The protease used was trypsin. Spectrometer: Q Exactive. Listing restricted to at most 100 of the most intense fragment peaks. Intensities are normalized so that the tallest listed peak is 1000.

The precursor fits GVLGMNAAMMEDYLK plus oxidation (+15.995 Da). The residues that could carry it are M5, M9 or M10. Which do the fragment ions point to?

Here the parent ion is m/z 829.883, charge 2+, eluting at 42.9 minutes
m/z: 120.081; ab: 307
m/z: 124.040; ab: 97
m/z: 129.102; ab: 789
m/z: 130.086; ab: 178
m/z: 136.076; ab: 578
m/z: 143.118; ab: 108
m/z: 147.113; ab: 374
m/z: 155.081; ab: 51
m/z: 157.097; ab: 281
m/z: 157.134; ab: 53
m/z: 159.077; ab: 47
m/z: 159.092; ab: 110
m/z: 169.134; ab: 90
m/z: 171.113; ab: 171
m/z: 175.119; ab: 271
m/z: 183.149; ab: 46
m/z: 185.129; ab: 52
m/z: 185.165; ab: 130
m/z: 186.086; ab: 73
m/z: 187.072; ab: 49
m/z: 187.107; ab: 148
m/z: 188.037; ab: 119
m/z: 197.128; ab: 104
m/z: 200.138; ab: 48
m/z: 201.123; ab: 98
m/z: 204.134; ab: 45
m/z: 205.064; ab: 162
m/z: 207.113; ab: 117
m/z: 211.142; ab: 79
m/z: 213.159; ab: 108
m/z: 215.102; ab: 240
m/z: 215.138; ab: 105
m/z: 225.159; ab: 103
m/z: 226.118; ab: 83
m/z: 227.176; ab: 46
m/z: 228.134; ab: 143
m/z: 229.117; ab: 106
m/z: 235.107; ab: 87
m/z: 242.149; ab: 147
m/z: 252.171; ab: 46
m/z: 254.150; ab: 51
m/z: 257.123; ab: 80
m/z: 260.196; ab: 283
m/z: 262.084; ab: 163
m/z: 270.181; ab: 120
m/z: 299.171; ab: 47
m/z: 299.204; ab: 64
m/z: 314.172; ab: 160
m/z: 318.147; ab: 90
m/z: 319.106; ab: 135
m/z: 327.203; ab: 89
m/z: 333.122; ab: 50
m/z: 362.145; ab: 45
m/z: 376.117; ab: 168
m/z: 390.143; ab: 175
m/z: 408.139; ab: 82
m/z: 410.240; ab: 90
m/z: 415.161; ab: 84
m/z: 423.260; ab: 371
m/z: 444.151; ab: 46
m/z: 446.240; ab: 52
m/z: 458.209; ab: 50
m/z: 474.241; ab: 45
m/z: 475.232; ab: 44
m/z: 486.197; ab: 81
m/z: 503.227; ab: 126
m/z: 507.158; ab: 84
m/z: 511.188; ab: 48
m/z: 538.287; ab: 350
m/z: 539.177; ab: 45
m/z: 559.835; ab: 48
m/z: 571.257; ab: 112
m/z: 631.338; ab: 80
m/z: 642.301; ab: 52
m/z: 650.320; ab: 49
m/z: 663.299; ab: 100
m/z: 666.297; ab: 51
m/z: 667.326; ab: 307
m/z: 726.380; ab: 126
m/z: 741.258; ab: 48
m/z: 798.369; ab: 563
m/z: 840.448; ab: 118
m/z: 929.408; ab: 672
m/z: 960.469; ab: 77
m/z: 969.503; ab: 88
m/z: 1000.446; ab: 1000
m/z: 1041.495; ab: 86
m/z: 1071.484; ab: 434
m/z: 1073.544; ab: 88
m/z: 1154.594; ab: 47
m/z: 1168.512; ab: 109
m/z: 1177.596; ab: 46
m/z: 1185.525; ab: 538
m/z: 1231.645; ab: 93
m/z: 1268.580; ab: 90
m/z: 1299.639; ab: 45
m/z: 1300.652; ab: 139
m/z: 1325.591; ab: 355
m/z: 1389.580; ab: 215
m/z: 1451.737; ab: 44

M5 accounts for y7 at 929.408, y8 at 1000.446 and y10 at 1185.525, which M9 cannot do. When tested against y6 at 798.369, y7 at 929.408 and y8 at 1000.446, the placement at M5 holds and the placement at M10 does not. Result: site M5, GVLGM[+15.9949]NAAMMEDYLK.

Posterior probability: 99%
Fragment assignments: 129.102 = a2, 130.086 = y1-17, 136.076 = immonium Y, 143.118 = int. LG-28, 147.113 = y1, 157.097 = b2, 171.113 = int. LG, 185.165 = int. VL-28, 186.086 = int. NA, 205.064 = int. GM[+15.9949], 213.159 = int. VL, 252.171 = b3-18, 257.123 = int. NAA, 260.196 = y2, 262.084 = int. M[+15.9949]N, 270.181 = b3, 318.147 = int. LGM[+15.9949], 319.106 = int. GM[+15.9949]N, 327.203 = b4, 333.122 = int. M[+15.9949]NA, 376.117 = int. MED, 390.143 = int. GM[+15.9949]NA, 408.139 = int. EDY, 410.240 = b5-64, 423.260 = y3, 446.240 = a5, 474.241 = b5, 507.158 = int. MMED, 538.287 = y4, 539.177 = int. MEDY, 571.257 = b6-17, 667.326 = y5, 798.369 = y6, 929.408 = y7, 1000.446 = y8, 1071.484 = y9, 1185.525 = y10, 1325.591 = y12-64, 1389.580 = y12